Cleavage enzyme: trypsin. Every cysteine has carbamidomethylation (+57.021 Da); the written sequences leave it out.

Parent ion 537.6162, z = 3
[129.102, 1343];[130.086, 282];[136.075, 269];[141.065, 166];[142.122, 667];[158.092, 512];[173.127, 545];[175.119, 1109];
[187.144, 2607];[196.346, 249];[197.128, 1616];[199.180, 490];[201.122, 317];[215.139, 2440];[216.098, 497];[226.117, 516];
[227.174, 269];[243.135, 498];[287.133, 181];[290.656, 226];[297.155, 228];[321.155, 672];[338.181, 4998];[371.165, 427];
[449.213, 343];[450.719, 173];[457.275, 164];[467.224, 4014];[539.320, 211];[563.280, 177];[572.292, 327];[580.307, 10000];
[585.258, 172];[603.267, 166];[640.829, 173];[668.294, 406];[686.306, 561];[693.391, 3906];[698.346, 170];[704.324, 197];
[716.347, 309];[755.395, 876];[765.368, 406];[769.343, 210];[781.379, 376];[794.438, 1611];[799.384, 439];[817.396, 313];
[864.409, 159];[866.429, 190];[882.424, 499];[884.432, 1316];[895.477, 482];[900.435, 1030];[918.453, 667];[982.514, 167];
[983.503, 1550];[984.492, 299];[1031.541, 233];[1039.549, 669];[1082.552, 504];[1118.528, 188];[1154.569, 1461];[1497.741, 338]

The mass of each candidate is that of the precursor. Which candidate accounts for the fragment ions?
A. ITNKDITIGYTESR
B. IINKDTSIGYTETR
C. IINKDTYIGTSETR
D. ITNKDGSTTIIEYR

Choice D (ITNKDGSTTIIEYR).

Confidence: secure
Annotation: 136.075: imm(Y) | 158.092: y1-NH3 | 175.119: y1 | 187.144: a2 | 197.128: b2-H2O | 199.180: int. II-CO | 215.139: b2 | 216.098: int. TN | 227.174: int. II | 290.656: y4++ | 321.155: y2-NH3 | 338.181: y2 | 449.213: y3-H2O | 450.719: b9-H2O++ | 457.275: b4 | 467.224: y3 | 563.280: y4-NH3 | 580.307: y4 | 693.391: y5 | 698.346: b7-H2O | 716.347: b7 | 794.438: y6 | 799.384: b8-H2O | 817.396: b8 | 895.477: y7 | 900.435: b9-H2O | 918.453: b9 | 982.514: y8 | 1031.541: b10 | 1039.549: y9 | 1154.569: y10 | 1497.741: y13
Probably co-isolated: ELANTVVESETYKK [z=3] - 243.135: b2 | 539.320: y4 | 755.395: y6 | 884.432: y7 | 983.503: y8